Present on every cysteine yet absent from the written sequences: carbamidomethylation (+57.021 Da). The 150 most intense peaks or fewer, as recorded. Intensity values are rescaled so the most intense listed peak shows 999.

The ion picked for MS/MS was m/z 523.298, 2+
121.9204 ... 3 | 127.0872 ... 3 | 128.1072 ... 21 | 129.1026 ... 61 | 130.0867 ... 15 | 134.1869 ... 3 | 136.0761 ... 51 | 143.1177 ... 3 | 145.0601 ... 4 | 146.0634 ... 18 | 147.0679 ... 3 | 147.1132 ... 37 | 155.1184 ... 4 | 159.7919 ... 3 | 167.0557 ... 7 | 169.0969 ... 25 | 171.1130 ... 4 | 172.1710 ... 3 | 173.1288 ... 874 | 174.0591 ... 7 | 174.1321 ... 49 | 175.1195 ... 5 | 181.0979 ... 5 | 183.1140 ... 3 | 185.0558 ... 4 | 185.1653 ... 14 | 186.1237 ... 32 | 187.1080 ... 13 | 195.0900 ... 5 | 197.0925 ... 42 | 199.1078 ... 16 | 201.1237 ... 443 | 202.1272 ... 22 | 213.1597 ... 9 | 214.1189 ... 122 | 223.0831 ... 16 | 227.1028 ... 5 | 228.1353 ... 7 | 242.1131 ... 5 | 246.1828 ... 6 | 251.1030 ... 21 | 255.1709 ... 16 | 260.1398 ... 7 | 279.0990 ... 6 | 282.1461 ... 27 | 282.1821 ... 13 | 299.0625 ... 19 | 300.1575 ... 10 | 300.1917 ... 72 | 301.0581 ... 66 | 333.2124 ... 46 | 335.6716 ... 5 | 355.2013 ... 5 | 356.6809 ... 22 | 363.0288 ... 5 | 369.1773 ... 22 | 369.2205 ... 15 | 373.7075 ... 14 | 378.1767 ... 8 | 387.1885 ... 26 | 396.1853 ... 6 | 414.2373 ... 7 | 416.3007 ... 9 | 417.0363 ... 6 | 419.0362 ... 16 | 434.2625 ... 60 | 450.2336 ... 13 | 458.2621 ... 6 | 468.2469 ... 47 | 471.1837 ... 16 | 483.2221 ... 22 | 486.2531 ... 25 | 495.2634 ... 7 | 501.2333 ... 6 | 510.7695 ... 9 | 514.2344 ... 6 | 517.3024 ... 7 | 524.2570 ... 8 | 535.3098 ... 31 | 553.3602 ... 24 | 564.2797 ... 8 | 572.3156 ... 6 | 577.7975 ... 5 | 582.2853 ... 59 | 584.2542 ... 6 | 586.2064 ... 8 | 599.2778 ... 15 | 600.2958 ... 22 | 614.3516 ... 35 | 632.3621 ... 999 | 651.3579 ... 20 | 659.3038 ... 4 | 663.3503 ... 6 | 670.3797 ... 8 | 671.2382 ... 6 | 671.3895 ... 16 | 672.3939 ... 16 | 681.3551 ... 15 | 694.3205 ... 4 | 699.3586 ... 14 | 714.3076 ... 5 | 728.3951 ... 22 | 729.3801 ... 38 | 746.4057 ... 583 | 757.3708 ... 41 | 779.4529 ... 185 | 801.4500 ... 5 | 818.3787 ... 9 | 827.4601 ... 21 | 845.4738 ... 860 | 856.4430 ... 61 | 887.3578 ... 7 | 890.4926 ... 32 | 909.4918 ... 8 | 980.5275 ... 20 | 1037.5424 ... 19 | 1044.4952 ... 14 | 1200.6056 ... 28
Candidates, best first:
#1 SIVNPTTSVK	very strong
Formula: C45H80N12O16; Backbone bonds with an ion: 8 of 9; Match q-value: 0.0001; Source protein: Uncharacterized protein LOC113493835 (LOC113493835, A0A7E5VHI4); Residues: 529-538; Species: Trichoplusia ni; Neutral mass: 1044.581 Da; Residues whose order the peaks leave open: S1-I2
Peak identities:
- 129.1026: y(1)-H2O
- 130.0867: y(1)-NH3
- 147.1132: y(1)
- 169.0969: internal SV-H2O
- 171.1130: internal PT-CO
- 173.1288: a(2)
- 174.1321: a(2) 13C
- 181.0979: internal PT-H2O
- 183.1140: b(2)-H2O
- 185.1653: internal IV-CO
- 186.1237: internal VN-CO
- 187.1080: internal SV
- 199.1078: internal PT
- 201.1237: b(2)
- 202.1272: b(2) 13C
- 213.1597: internal IV
- 214.1189: internal VN
- 246.1828: y(2)
- 282.1461: internal PTT-H2O
- 282.1821: b(3)-H2O
- 300.1575: internal PTT
- 300.1917: b(3)
- 333.2124: y(3)
- 373.7075: y(7)²⁺
- 387.1885: internal PTTS
- 414.2373: b(4)
- 434.2625: y(4)
- 486.2531: internal PTTSV
- 517.3024: y(5)-H2O
- 535.3098: y(5)
- 614.3516: y(6)-H2O
- 632.3621: y(6)
- 728.3951: y(7)-H2O
- 729.3801: y(7)-NH3
- 746.4057: y(7)
- 827.4601: y(8)-H2O
- 845.4738: y(8)

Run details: Organisms in this study: Spodoptera frugiperda and Trichoplusia ni. Experimental condition: strain: High Five; material: cells; extract: tryptic peptides, high pH reversed-phase prefractionated; method: MaxQuant Andromeda peak list, HCD FTMS. The protease here was trypsin. Note that fragments of known charge are reported as if singly charged.